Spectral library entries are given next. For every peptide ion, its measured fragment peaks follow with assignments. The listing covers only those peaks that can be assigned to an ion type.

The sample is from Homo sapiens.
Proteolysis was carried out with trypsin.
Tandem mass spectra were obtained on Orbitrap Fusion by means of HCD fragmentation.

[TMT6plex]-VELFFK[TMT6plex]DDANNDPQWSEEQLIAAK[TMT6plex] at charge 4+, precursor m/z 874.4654
120.080; 11 "imm. F"
159.091; 51 "imm. W"
189.086; 5 "internal SE-CO"
217.081; 9 "internal SE"
226.118; 17 "internal PQ"
230.170; 37 "intact tag"
240.097; 8 "internal EQ-H2O"
258.108; 8 "internal EQ"
329.238; 7 "b1"
346.123; 5 "internal SEE"
376.275; 49 "y1"
447.312; 51 "y2"
458.280; 7 "b2"
518.348; 80 "y3"
571.363; 7 "b3"
611.881; 7 "b6++"
631.432; 53 "y4"
669.394; 13 "b7++"
718.431; 7 "b4"
726.909; 20 "b8++"
744.518; 14 "y5"
762.431; 7 "b9++"
819.448; 10 "b10++"
872.581; 5 "y6"
876.472; 14 "b11++"
924.983; 6 "b12-H2O++"
925.475; 16 "b12-NH3++"
933.984; 100 "b12++"
982.514; 6 "b13++"
1038.027; 8 "b14-NH3++"
1046.542; 41 "b14++"
1866.952; 6 "b12"
Chance of being right: 0.99

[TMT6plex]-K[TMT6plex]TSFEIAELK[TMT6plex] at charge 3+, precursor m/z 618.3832
120.081; 11 "imm. F"
185.129; 5 "internal IA"
230.170; 59 "intact tag"
376.275; 67 "y1"
388.257; 14 "b3++"
461.792; 14 "b4++"
489.358; 35 "y2"
526.312; 100 "b5++"
582.854; 25 "b6++"
682.894; 25 "b8++"
689.439; 45 "y4"
802.524; 14 "y5"
922.577; 7 "b4"
1023.620; 7 "a5"
1051.616; 12 "b5"
1164.710; 6 "b6"
1165.673; 6 "y8"
1235.735; 5 "b7"
1364.780; 5 "b8"
Chance of being right: 0.99

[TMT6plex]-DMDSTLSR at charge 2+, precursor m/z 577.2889
158.092; 24 "y1-NH3"
175.118; 55 "y1"
230.170; 100 "intact tag"
245.124; 24 "y2-NH3"
262.150; 7 "y2"
317.200; 11 "a1"
345.196; 31 "b1"
375.236; 5 "y3"
476.237; 6 "b2"
545.299; 4 "y5-H2O"
563.311; 57 "y5"
591.261; 44 "b3"
678.295; 22 "b4"
751.345; 13 "a5"
761.335; 18 "b5-H2O"
779.340; 43 "b5"
809.382; 41 "y7"
864.429; 5 "a6"
892.427; 7 "b6"
979.460; 16 "b7"
Chance of being right: 0.99

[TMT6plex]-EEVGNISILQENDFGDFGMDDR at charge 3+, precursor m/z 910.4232
120.080; 100 "imm. F"
175.119; 39 "y1"
230.169; 57 "intact tag"
290.145; 32 "y2"
488.254; 17 "b2"
587.321; 22 "b3"
644.343; 22 "b4"
740.300; 31 "y6"
758.388; 53 "b5"
871.473; 20 "b6"
912.346; 14 "y8"
940.491; 35 "b7-H2O"
958.503; 34 "b7"
1059.421; 15 "y9"
Chance of being right: 0.99

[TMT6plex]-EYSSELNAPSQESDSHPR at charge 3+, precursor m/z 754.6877
157.096; 8 "internal PS-CO"
158.092; 6 "y1-NH3"
175.119; 10 "y1"
185.091; 8 "internal PS"
216.097; 3 "internal SQ"
228.133; 9 "internal LN"
230.170; 24 "intact tag"
255.145; 7 "y2-NH3"
272.171; 30 "y2"
295.139; 6 "internal PSQ-H2O"
313.151; 4 "internal PSQ"
331.217; 4 "a1"
359.212; 14 "b1"
409.230; 6 "y3"
469.703; 4 "y8-NH3++"
494.279; 4 "a2"
496.262; 45 "y4"
522.277; 12 "b2"
570.256; 7 "y10++"
591.297; 5 "b3-H2O"
609.307; 16 "b3"
611.289; 8 "y5"
668.343; 5 "a4"
678.328; 16 "b4-H2O"
696.339; 22 "b4"
698.321; 22 "y6"
797.387; 19 "a5"
807.370; 11 "b5-H2O"
825.382; 100 "b5"
827.367; 26 "y7"
910.474; 5 "a6"
938.463; 36 "b6"
955.423; 11 "y8"
1042.454; 29 "y9"
1052.506; 32 "b7"
1106.519; 4 "b8-NH3"
1139.505; 57 "y10"
1210.542; 6 "y11"
1324.593; 4 "y12"
Chance of being right: 0.99

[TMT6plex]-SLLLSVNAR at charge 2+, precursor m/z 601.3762
158.092; 17 "y1-NH3"
175.119; 53 "y1"
229.129; 8 "y2-NH3"
230.169; 100 "intact tag"
246.156; 8 "y2"
289.207; 11 "a1"
317.202; 29 "b1"
343.174; 16 "y3-NH3"
402.291; 7 "a2"
430.286; 32 "b2"
543.371; 41 "b3"
546.297; 12 "y5"
592.370; 9 "precursor-H2O++"
656.452; 36 "b4"
659.384; 24 "y6"
725.472; 21 "b5-H2O"
743.492; 33 "b5"
772.466; 20 "y7"
824.543; 9 "b6-H2O"
842.551; 9 "b6"
885.556; 11 "y8"
956.596; 11 "b7"
Chance of being right: 0.99